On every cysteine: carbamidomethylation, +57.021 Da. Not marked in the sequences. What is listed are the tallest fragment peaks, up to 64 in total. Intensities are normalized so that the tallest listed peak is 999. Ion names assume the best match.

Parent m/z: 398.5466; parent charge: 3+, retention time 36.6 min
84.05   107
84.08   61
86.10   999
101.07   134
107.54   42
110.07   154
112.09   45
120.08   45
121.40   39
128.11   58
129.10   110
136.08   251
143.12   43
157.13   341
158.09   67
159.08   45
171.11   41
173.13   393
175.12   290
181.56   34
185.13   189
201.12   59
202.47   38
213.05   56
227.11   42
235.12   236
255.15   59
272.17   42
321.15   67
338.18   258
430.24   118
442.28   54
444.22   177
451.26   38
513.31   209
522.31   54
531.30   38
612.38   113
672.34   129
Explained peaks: [(84.05, "immonium E-H2O"), (86.10, "immonium L/I"), (112.09, "immonium R-NH3"), (136.08, "immonium Y"), (157.13, "int(AI-CO)"), (158.09, "b3(2+)"), (175.12, "y1"), (185.13, "int(AI)"), (227.11, "b2-NH3"), (321.15, "y2-NH3"), (338.18, "y2"), (444.22, "b4"), (522.31, "y4"), (672.34, "b6")]
Assignment: SRAELDAIYR [firm, 99%]
Modified residues: none | Elemental formula: C51H84N16O17 | Monoisotopic mass: 1192.6200 Da | Backbone bonds with an ion: 5 of 9 | Neutral mass: 1192.618 Da | Residues the ladder does not order: S1-A3, L5-D6, A7-I8

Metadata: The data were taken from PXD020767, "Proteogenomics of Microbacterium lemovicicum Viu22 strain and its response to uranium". The sample is from Microbacterium sp. LEw-1055. Sample details: strain: Viu22. The protein sample was treated with trypsin for digestion. The measurements were made on Q Exactive HF.